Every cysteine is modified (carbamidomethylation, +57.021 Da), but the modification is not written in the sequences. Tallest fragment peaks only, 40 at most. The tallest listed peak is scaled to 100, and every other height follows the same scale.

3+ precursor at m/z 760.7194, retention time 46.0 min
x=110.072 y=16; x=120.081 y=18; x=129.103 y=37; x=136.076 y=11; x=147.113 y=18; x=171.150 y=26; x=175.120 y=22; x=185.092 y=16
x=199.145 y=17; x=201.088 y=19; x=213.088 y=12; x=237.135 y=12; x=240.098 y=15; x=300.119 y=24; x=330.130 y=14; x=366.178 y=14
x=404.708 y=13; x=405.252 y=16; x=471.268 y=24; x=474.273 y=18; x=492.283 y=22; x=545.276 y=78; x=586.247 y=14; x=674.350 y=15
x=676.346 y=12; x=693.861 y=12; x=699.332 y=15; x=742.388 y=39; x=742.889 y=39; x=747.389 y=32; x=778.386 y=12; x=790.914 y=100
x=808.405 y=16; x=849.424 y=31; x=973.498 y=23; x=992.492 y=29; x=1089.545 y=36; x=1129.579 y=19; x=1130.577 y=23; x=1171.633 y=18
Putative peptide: AEEQQLPPPLSPPSPSTPNHR as its M+1 isotope - 0.90
Modified residues: none
Molecular formula: C99H155N29O33
Theoretical neutral mass: 2278.1342 Da
Cleavages seen: 10 of 20
Protein match: Myosin phosphatase Rho-interacting protein (MPRIP, Q6WCQ1)
Location: 279-299
Precursor neutral mass: 2279.136 Da (M+1 peak)
Residues the ladder does not order: A1-E2, P9-S11, P13-S14, P15-H20
Fragment ions:
790.914  y15^2+
545.276  y10^2+
742.889  y14^2+ 13C
742.388  y14^2+
1089.545  y10
992.492  y9
492.283  int. PPPLS
175.120  y1
201.088  b2
110.072  immonium H
405.252  int. LPPP
808.405  y7
185.092  int. SP
699.332  b6
586.247  b5
330.130  b3
404.708  y7^2+
693.861  y13^2+

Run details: Sample source (organism): Homo sapiens. Conditions of this sample: material: kidney tissue; method: LC-MS/MS, Q Exactive HF. The digestion used trypsin. Fragmentation used: HCD.